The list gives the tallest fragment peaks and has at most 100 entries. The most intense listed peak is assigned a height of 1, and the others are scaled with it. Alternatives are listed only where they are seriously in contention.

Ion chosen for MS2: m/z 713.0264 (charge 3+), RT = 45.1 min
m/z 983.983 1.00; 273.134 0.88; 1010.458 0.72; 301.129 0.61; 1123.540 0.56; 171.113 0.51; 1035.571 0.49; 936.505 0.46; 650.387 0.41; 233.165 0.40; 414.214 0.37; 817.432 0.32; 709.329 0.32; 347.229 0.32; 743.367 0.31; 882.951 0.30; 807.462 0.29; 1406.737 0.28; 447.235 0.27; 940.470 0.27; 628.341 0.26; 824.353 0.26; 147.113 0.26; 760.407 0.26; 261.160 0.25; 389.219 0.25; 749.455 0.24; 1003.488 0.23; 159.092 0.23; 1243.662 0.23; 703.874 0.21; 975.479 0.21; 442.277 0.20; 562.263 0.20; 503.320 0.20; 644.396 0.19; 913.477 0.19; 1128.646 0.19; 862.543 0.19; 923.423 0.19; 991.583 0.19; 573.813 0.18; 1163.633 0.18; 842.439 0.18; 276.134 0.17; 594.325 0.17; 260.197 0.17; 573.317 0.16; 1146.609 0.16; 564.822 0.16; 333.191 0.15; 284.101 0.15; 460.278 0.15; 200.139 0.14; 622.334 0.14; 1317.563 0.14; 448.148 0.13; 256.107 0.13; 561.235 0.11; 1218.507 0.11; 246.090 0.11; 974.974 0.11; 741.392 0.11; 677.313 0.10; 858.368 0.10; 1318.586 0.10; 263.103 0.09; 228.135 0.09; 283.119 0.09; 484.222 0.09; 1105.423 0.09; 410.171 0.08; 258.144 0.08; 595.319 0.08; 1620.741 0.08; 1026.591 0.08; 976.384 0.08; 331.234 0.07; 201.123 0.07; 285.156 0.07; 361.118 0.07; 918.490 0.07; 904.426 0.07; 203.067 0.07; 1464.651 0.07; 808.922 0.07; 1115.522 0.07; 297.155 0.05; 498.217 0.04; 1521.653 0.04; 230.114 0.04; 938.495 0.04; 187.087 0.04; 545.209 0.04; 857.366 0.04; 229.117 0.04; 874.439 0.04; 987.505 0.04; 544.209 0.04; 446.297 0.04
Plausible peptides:
  GLSDMNLYDHELVFGVSLK | very strong, 99%
Modified residues: none
Chemical formula: C96H149N23O30S
Measured neutral mass: 2136.057 Da
Order not fixed by the main ion series: G1-L2
Marked peaks: {"y17^2+": 983.98, "b2": 171.11, "y6": 650.39, "y14^2+": 817.43, "y3": 347.23, "y15^2+": 882.95, "y12": 1406.74, "y16^2+": 940.47, "y1": 147.11, "y13^2+": 760.41, "y7": 749.46, "y11": 1243.66, "y12^2+": 703.87, "y17-17^2+": 975.48, "y5": 503.32, "y10": 1128.65, "y8": 862.54, "y9": 991.58, "y2": 260.20, "y10^2+": 564.82, "y11^2+": 622.33, "internal SDMN": 448.15, "y17-18^2+": 974.97, "b3": 258.14, "internal DMN": 361.12, "y14-17^2+": 808.92, "y15-17^2+": 874.44, "y4": 446.30}

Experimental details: Source organism: Homo sapiens. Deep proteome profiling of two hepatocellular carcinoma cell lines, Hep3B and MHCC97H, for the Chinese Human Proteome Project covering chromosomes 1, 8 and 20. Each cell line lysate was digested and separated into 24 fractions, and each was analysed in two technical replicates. Recorded for this sample: run type: fraction series; strain: Hep3B; material: cells; health: hepatocellular carcinoma; method: Q Exactive, data-dependent LC-MS/MS; fraction: fraction 12. How were the ions fragmented? By HCD.